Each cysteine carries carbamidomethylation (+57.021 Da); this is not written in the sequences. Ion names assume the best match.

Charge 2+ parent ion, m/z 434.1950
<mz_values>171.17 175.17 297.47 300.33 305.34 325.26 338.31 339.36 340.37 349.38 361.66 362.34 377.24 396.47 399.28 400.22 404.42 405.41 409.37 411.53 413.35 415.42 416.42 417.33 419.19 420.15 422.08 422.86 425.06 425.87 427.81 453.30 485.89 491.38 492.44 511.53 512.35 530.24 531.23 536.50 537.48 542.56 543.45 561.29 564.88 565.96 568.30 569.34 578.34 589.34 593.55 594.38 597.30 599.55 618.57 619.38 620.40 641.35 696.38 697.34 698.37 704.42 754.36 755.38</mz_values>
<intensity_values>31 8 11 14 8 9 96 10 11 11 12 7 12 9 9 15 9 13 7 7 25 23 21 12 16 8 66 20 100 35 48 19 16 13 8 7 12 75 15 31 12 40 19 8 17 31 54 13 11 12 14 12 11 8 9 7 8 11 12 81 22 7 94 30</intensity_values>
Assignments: 171.17 (b(2)) | 175.17 (y(1)) | 300.33 (b(3)) | 338.31 (y(2)) | 349.38 (y(5)++) | 425.06 (precursor-H2O++) | 453.30 (y(3)) | 512.35 (b(5)-H2O) | 530.24 (b(5)) | 531.23 (b(5) isotope) | 568.30 (y(4)) | 569.34 (y(4) isotope) | 697.34 (y(5)) | 698.37 (y(5) isotope) | 754.36 (y(6)) | 755.38 (y(6) isotope)
ID: LGEDDYR
Posterior probability: 0.99
Formula: C36H54N10O15 | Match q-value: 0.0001 | Observed mass: 866.375 Da

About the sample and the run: Material from Magallana gigas was analysed. Conditions of this sample: material: gill mitochondria; extract: phosphoprotein-enriched mitochondrial proteins. Proteolysis: trypsin. Expect fragment mass errors of up to 0.5 m/z.